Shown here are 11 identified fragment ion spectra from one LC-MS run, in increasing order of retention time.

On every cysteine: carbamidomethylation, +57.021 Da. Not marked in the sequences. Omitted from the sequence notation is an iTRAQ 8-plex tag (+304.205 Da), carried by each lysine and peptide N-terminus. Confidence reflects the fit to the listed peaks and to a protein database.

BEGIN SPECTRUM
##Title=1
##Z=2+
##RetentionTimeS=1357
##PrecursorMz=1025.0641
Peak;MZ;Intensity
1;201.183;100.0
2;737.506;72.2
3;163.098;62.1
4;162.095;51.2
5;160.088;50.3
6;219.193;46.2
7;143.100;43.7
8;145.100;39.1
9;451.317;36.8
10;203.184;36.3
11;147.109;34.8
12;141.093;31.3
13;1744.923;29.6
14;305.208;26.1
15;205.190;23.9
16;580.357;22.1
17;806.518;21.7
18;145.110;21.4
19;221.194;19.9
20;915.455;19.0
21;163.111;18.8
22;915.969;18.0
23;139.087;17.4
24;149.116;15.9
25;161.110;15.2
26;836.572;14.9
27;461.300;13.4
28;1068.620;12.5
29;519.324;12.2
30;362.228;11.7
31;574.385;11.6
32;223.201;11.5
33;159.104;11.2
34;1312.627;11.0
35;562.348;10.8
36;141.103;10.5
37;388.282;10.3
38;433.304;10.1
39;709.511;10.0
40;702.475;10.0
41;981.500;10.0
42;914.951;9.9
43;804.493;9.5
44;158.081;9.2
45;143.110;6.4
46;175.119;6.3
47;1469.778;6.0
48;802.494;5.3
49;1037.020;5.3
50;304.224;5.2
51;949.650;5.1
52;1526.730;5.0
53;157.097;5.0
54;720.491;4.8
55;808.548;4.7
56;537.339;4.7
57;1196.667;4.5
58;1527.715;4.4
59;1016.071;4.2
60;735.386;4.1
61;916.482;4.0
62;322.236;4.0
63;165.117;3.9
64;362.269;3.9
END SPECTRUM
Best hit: KAMEGAGTDEK
Confidence: high, 90%
PTMs: only the fixed ones | Matched intensity: 21% | Cleavages seen: 6 of 10 | Taxon: Homo sapiens | Observed mass: 2048.114 Da
What each peak is: 737.506 (b1); 451.317 (y1); 305.208 (intact tag); 580.357 (y2); 1068.620 (b4); 1312.627 (y10); 562.348 (y2-H2O); 433.304 (y1-H2O); 709.511 (a1); 981.500 (y7); 1469.778 (b9); 808.548 (b2); 1196.667 (b6); 1016.071 (p-H2O(2+)); 735.386 (b9(2+))

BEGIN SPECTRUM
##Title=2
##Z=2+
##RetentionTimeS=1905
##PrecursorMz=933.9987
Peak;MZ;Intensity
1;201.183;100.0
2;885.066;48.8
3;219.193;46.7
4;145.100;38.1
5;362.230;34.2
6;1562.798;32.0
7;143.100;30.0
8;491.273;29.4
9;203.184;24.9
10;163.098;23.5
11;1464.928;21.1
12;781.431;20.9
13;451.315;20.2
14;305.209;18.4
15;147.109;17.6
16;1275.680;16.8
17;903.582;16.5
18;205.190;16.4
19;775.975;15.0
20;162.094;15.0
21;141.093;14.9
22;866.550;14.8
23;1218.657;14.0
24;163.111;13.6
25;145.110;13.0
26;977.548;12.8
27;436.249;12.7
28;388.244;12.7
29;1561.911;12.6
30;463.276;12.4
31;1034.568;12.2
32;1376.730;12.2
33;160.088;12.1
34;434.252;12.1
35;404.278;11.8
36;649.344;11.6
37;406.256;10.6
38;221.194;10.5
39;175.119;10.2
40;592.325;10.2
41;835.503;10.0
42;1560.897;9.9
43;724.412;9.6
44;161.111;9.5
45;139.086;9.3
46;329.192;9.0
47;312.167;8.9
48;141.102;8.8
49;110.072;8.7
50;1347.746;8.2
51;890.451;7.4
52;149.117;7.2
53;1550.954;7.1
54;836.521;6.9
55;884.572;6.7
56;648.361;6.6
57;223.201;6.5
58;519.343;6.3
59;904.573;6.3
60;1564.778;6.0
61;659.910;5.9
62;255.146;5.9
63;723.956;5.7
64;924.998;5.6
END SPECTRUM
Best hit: GETGPSGPVGPAGAVGPR
Confidence: very high, 99%
PTMs: only the fixed ones | Matched intensity: 24% | Cleavages seen: 10 of 17 | Taxon: Homo sapiens | Observed mass: 1865.983 Da
What each peak is: 362.230 (b1); 491.273 (b2); 781.431 (y9); 1275.680 (y15); 1218.657 (y14); 977.548 (y11); 463.276 (a2); 1034.568 (y12); 1376.730 (y16); 649.344 (b4); 175.119 (y1); 592.325 (b3); 724.412 (y8); 329.192 (y3); 312.167 (y3-NH3); 890.451 (b7); 255.146 (y2-NH3); 924.998 (p-H2O(2+))

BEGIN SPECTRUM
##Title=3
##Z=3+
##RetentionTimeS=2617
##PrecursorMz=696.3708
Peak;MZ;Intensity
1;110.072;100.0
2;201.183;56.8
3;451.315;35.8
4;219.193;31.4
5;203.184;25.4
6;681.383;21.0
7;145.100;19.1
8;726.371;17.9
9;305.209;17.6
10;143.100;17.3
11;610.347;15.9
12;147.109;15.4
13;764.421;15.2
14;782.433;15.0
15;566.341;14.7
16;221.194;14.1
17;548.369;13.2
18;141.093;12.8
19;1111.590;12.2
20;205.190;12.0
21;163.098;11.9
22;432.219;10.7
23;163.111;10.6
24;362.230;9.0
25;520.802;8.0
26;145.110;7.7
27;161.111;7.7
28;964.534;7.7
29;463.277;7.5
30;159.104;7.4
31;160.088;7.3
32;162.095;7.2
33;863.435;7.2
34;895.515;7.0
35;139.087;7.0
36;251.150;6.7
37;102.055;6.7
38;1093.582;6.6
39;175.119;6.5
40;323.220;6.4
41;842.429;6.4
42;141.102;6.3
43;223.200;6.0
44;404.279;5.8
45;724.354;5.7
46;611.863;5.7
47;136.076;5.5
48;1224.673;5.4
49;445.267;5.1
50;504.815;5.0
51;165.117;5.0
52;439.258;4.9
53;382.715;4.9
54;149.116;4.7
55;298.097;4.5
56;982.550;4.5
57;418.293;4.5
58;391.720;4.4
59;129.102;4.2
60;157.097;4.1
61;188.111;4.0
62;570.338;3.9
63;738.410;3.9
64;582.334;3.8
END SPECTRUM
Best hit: GTFATLSELHCDK
Confidence: very high, 99%
PTMs: only the fixed ones | Matched intensity: 47% | Cleavages seen: 12 of 12 | Taxon: Homo sapiens | Observed mass: 2086.091 Da
What each peak is: 110.072 (imm. H); 451.315 (y1); 681.383 (b4); 726.371 (y3); 305.209 (intact tag); 610.347 (b3); 764.421 (b5-H2O); 782.433 (b5); 566.341 (y2); 1111.590 (b8); 432.219 (y4(2+)); 362.230 (b1); 964.534 (b7-H2O); 463.277 (b2); 863.435 (y4); 895.515 (b6); 251.150 (int. LH); 102.055 (imm. E); 1093.582 (b8-H2O); 1224.673 (b9); 445.267 (b2-H2O); 298.097 (int. HC); 982.550 (b7)

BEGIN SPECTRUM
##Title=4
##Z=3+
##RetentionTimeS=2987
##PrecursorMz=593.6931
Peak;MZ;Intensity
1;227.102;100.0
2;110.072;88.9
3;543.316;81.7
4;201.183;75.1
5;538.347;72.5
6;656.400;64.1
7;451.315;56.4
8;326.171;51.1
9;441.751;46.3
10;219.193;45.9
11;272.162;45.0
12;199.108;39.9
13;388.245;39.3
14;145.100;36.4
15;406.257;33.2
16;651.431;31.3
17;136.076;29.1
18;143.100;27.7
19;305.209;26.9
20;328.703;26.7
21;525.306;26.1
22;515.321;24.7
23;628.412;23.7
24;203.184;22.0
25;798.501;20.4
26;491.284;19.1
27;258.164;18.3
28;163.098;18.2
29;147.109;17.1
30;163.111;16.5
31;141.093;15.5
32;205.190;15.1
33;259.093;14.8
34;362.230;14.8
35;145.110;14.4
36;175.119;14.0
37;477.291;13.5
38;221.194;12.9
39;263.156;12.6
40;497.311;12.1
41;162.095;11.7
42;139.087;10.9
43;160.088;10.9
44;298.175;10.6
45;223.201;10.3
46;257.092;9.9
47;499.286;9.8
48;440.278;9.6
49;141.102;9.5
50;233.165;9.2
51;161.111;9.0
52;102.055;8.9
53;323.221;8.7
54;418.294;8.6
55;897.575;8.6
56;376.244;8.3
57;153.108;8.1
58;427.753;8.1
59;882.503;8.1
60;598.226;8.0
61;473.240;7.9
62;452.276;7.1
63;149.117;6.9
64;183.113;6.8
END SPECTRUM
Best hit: THLPEVFLSK
Confidence: very high, 99%
PTMs: only the fixed ones | Matched intensity: 58% | Cleavages seen: 8 of 9 | Taxon: Homo sapiens | Observed mass: 1778.057 Da
What each peak is: 227.102 (int. PE); 110.072 (imm. H); 543.316 (b2); 538.347 (y2); 656.400 (b3); 451.315 (y1); 326.171 (int. PEV); 441.751 (b5(2+)); 272.162 (b2(2+)); 199.108 (int. PE-CO); 406.257 (b1); 651.431 (y3); 305.209 (intact tag); 328.703 (b3(2+)); 525.306 (b2-H2O); 515.321 (a2); 798.501 (y4); 491.284 (b6(2+)); 263.156 (b2-H2O(2+)); 440.278 (y5-H2O(2+)); 102.055 (imm. E); 897.575 (y5); 882.503 (b5); 473.240 (int. PEVF)

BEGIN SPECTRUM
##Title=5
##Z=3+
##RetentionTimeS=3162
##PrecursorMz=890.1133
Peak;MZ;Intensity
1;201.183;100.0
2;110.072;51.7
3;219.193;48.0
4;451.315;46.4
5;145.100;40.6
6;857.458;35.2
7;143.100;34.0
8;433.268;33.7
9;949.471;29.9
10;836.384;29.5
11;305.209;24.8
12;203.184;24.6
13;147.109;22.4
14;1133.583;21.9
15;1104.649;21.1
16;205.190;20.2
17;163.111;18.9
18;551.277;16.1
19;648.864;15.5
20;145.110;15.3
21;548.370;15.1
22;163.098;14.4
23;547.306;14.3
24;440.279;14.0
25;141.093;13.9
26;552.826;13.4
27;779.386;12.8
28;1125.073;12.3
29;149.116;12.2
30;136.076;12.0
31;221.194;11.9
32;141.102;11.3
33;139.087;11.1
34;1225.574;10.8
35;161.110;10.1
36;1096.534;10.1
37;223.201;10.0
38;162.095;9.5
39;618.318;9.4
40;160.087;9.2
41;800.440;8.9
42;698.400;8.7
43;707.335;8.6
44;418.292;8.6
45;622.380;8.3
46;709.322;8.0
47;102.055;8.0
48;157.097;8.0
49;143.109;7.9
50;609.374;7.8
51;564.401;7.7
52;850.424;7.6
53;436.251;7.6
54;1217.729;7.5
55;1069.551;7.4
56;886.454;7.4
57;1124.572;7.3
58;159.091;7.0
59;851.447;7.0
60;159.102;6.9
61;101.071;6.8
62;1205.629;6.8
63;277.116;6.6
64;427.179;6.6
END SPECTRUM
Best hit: MDIDAPDVDVHGPDWHLK
Confidence: high, 90%
PTMs: only the fixed ones | Matched intensity: 17% | Cleavages seen: 6 of 17 | Taxon: Homo sapiens | Observed mass: 2667.318 Da
What each peak is: 110.072 (imm. H); 451.315 (y1); 305.209 (intact tag); 551.277 (b2); 779.386 (b4); 564.401 (y2); 850.424 (b5); 436.251 (b1); 159.091 (imm. W)

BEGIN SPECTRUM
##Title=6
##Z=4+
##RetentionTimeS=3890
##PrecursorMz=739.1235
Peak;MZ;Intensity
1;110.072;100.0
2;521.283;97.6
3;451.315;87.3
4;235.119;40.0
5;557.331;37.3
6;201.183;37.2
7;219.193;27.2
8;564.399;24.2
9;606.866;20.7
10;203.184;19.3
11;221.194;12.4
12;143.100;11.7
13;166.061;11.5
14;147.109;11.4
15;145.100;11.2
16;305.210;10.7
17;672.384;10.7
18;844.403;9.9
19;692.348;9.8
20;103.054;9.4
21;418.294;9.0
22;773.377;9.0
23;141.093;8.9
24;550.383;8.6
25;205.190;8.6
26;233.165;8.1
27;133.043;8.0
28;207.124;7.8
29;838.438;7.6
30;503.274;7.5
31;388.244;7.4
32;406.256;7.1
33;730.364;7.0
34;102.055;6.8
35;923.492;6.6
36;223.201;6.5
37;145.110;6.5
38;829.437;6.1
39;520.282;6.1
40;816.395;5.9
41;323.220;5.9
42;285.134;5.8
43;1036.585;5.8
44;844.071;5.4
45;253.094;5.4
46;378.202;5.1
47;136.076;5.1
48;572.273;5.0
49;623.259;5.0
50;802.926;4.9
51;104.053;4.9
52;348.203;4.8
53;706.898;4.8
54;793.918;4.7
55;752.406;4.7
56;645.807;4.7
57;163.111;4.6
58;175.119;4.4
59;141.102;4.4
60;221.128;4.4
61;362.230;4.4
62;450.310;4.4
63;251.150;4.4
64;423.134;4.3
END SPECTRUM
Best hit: TDPHLCDFLETHFLDEEVK
Confidence: very high, 99%
PTMs: only the fixed ones | Matched intensity: 43% | Cleavages seen: 9 of 18 | Taxon: Homo sapiens | Observed mass: 2952.465 Da
What each peak is: 110.072 (imm. H); 521.283 (b2); 451.315 (y1); 305.210 (intact tag); 550.383 (y2); 133.043 (imm. C(cam)); 503.274 (b2-H2O); 406.256 (b1); 102.055 (imm. E); 923.492 (y5); 1036.585 (y6); 378.202 (b4(2+)); 572.273 (b7(2+)); 623.259 (int. PHLCD); 348.203 (int. PHL); 645.807 (b8(2+)); 423.134 (int. CDF)

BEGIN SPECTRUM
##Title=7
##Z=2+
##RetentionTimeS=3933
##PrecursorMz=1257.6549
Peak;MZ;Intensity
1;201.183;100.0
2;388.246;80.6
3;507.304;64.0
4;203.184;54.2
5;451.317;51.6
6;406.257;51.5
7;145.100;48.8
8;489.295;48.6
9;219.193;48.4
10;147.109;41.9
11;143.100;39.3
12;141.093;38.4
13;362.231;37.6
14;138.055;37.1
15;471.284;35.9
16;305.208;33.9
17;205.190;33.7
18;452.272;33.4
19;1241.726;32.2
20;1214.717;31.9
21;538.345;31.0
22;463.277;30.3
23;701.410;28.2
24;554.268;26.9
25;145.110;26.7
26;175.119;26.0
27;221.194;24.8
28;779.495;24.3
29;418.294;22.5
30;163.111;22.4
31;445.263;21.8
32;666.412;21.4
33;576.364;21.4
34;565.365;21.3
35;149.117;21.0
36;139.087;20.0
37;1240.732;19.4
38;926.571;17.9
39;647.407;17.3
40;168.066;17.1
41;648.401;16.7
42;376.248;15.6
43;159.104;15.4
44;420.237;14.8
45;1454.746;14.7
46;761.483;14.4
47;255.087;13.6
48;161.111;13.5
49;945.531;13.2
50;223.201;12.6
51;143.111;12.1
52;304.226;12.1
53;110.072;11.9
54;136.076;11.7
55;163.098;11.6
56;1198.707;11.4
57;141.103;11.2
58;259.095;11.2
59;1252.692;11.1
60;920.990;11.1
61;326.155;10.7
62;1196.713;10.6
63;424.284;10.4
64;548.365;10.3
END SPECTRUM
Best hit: TTPPMLDSDGSFFLYSK
Confidence: very high, 99%
PTMs: only the fixed ones | Matched intensity: 22% | Cleavages seen: 8 of 16 | Observed mass: 2513.295 Da
What each peak is: 507.304 (b2); 451.317 (y1); 406.257 (b1); 489.295 (b2-H2O); 305.208 (intact tag); 538.345 (y2); 701.410 (b4); 576.364 (a3); 1454.746 (y10); 945.531 (b6); 136.076 (imm. Y); 1252.692 (y8)

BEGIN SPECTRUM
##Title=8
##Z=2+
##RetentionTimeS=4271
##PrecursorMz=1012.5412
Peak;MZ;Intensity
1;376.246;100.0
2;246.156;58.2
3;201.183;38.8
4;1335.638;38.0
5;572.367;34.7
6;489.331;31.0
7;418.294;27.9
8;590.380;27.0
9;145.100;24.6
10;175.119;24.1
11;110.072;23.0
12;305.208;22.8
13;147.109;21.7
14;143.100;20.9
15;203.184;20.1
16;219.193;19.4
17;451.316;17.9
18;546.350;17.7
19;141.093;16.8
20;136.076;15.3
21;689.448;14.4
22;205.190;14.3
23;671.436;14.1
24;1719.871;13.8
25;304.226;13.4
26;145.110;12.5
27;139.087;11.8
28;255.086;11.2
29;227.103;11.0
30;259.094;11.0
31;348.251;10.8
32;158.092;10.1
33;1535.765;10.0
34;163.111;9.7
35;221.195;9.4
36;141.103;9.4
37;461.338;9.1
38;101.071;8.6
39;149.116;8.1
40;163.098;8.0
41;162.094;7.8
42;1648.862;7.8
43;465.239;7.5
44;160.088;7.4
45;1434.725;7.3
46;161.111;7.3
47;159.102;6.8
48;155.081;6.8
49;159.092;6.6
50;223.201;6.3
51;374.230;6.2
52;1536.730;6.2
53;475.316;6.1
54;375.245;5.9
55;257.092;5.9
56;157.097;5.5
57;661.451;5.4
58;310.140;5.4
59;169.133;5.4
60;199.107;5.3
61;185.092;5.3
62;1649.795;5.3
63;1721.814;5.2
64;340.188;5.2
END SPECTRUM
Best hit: ALTVPELTQQMFDAR
Confidence: high, 90%
PTMs: only the fixed ones | Matched intensity: 45% | Cleavages seen: 6 of 14 | Taxon: Homo sapiens | Observed mass: 2023.068 Da
What each peak is: 376.246 (b1); 246.156 (y2); 1335.638 (y11); 572.367 (b3-H2O); 489.331 (b2); 590.380 (b3); 175.119 (y1); 689.448 (b4); 671.436 (b4-H2O); 227.103 (int. PE); 348.251 (a1); 158.092 (y1-NH3); 1535.765 (y13); 461.338 (a2); 101.071 (imm. Q); 1648.862 (y14); 1434.725 (y12); 661.451 (a4); 199.107 (int. PE-CO); 340.188 (int. PEL)

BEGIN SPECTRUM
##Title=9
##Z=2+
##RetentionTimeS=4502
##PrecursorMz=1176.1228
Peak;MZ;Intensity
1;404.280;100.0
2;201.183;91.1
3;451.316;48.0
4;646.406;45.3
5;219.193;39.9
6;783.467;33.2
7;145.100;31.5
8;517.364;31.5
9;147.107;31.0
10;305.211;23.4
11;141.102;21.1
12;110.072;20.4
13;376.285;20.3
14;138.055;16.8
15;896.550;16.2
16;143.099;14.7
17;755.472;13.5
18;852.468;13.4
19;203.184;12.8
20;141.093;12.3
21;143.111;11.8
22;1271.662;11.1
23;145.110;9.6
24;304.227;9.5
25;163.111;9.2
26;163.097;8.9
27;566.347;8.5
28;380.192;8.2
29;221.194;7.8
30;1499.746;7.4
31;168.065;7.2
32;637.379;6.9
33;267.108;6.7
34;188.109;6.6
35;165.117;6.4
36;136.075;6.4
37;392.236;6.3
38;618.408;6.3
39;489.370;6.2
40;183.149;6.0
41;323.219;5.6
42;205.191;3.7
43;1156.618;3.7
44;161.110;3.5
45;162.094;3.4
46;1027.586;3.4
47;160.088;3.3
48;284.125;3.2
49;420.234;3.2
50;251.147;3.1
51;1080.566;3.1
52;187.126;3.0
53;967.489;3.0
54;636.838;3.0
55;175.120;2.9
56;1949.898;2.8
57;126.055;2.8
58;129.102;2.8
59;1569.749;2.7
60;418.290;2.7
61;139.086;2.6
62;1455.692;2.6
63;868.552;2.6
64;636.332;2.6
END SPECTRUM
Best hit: VIEHIMEDLDTNADK
Confidence: very high, 99%
PTMs: only the fixed ones | Matched intensity: 52% | Cleavages seen: 13 of 14 | Taxon: Homo sapiens | Observed mass: 2350.231 Da
What each peak is: 404.280 (b1); 451.316 (y1); 646.406 (b3); 783.467 (b4); 517.364 (b2); 305.211 (intact tag); 110.072 (imm. H); 376.285 (a1); 896.550 (b5); 755.472 (a4); 852.468 (y5); 1271.662 (b8); 566.347 (y2); 380.192 (int. IEH); 1499.746 (b10); 637.379 (y3); 267.108 (int. EH); 618.408 (a3); 489.370 (a2); 1156.618 (b7); 1027.586 (b6); 1080.566 (y7); 967.489 (y6); 636.838 (b8(2+) 13C); 1455.692 (y10); 868.552 (a5); 636.332 (b8(2+))

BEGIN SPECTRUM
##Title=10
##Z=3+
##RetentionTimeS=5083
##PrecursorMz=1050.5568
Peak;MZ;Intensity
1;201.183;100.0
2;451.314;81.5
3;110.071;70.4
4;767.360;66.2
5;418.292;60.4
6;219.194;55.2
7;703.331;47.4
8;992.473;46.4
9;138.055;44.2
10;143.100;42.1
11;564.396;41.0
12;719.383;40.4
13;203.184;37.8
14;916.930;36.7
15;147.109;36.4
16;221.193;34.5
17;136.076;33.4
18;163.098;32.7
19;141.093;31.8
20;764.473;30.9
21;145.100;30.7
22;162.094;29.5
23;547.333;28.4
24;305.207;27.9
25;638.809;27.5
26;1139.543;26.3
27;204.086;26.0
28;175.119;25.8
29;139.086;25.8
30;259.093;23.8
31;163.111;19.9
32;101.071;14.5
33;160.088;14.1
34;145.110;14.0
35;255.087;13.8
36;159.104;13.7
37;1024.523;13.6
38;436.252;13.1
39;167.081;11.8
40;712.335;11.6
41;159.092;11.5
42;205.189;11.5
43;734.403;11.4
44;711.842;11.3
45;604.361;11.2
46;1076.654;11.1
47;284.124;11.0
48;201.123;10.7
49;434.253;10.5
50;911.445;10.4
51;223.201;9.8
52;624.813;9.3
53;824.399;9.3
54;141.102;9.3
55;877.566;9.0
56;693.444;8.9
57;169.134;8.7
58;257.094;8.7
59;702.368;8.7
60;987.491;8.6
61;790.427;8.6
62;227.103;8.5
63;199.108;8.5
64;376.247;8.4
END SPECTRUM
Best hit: LEGDASDFHEQIADLQAQIAELK
Confidence: very high, 99%
PTMs: only the fixed ones | Matched intensity: 41% | Cleavages seen: 17 of 22 | Taxon: Homo sapiens | Observed mass: 3148.649 Da
What each peak is: 451.314 (y1); 110.071 (imm. H); 767.360 (b11(2+)); 418.292 (b1); 703.331 (b10(2+)); 992.473 (b7); 564.396 (y2); 719.383 (b4); 916.930 (b14(2+)); 764.473 (y4); 547.333 (b2); 638.809 (b9(2+)); 1139.543 (b8); 101.071 (imm. Q); 604.361 (b3); 1076.654 (y7); 877.566 (y5); 693.444 (y3); 790.427 (b5)

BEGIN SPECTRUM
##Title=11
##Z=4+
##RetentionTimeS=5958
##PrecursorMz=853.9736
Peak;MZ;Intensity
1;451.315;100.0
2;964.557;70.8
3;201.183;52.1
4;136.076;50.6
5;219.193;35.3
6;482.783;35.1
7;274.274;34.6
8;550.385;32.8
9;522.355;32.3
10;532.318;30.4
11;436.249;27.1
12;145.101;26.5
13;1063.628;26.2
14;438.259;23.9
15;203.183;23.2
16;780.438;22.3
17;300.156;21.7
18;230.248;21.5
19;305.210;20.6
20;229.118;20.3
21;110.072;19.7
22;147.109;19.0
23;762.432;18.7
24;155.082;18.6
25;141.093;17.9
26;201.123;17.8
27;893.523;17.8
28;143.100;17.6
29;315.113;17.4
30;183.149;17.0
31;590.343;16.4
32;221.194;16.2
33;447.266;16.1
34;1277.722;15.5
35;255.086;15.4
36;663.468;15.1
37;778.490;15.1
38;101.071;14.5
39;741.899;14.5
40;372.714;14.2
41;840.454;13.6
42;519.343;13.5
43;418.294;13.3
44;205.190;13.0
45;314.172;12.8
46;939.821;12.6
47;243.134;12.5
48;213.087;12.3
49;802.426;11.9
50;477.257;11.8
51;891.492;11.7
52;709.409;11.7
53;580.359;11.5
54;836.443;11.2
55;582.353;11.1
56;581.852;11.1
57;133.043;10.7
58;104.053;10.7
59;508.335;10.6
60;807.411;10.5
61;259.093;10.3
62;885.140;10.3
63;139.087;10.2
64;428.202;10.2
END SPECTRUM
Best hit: TISSSLAVVDLIDAIQPGCINYDLVK
Confidence: high, 90%
PTMs: only the fixed ones | Matched intensity: 39% | Cleavages seen: 11 of 25 | Taxon: Homo sapiens | Observed mass: 3411.865 Da
What each peak is: 451.315 (y1); 964.557 (b7); 136.076 (imm. Y); 550.385 (y2); 1063.628 (b8); 780.438 (b5); 300.156 (int. IDA); 305.210 (intact tag); 762.432 (b5-H2O); 893.523 (b6); 315.113 (int. PGC); 1277.722 (b10); 663.468 (y3); 778.490 (y4); 101.071 (imm. Q); 741.899 (y10(2+)); 519.343 (b2); 314.172 (int. VVD); 133.043 (imm. C(cam))

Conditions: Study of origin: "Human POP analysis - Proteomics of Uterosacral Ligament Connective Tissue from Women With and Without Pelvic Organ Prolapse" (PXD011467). The sample was taken from Homo sapiens. Conditions of this sample: material: uterosacral ligament connective tissue. Proteolysis was carried out with trypsin. The spectra were recorded on Q Exactive.